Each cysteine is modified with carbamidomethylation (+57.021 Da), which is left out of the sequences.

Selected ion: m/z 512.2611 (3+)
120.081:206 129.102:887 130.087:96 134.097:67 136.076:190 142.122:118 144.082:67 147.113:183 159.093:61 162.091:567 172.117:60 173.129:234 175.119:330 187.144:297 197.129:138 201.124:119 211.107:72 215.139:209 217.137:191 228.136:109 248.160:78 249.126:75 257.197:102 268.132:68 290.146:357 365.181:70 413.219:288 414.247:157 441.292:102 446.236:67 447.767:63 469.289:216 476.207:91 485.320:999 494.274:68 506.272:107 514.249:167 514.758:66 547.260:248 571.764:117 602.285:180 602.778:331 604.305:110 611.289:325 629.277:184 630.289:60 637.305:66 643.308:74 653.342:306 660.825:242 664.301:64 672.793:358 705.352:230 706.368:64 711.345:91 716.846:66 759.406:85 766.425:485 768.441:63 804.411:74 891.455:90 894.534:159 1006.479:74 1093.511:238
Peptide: LTVQSDSVTKADDR - firm
Modifications: none | Chemical formula: C62H107N19O26 | Calculated monoisotopic mass: 1533.7635 Da | Mass error: -1.3 ppm | Matched intensity: 31% | Cleavages seen: 11 of 13 | Neutral mass: 1533.761 Da
Marked peaks:
120.081 206 ?
129.102 887 ?
130.087 96 ?
134.097 67 ?
136.076 190 ?
142.122 118 ?
144.082 67 ?
147.113 183 ?
159.093 61 ?
162.091 567 ?
172.117 60 ?
173.129 234 ?
175.119 330 y1
187.144 297 a2
197.129 138 b2-H2O
201.124 119 ?
211.107 72 ?
215.139 209 b2
217.137 191 ?
228.136 109 ?
248.160 78 ?
249.126 75 ?
257.197 102 ?
268.132 68 ?
290.146 357 y2
365.181 70 ?
413.219 288 ?
414.247 157 ?
441.292 102 ?
446.236 67 y8++
447.767 63 ?
469.289 216 ?
476.207 91 y4
485.320 999 ?
494.274 68 ?
506.272 107 ?
514.249 167 ?
514.758 66 ?
547.260 248 y10++
571.764 117 ?
602.285 180 y11-H2O++
602.778 331 y11-NH3++
604.305 110 y5
611.289 325 y11++
629.277 184 ?
630.289 60 ?
637.305 66 ?
643.308 74 ?
653.342 306 ?
660.825 242 y12++
664.301 64 ?
672.793 358 ?
705.352 230 y6
706.368 64 ?
711.345 91 y13++
716.846 66 ?
759.406 85 ?
766.425 485 ?
768.441 63 ?
804.411 74 ?
891.455 90 y8
894.534 159 ?
1006.479 74 y9
1093.511 238 y10

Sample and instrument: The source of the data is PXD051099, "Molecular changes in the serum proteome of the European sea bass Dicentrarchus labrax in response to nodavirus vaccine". Sample species: Dicentrarchus labrax. Serum proteins run briefly into SDS-PAGE, excised as a single band, trypsin digested; peptides separated by reverse-phase nanoLC (Vanquish Neo) and analysed label-free on an Orbitrap Exploris 480. The proteins had been digested by trypsin. The mass spectrometer used for acquisition was Orbitrap Exploris 480.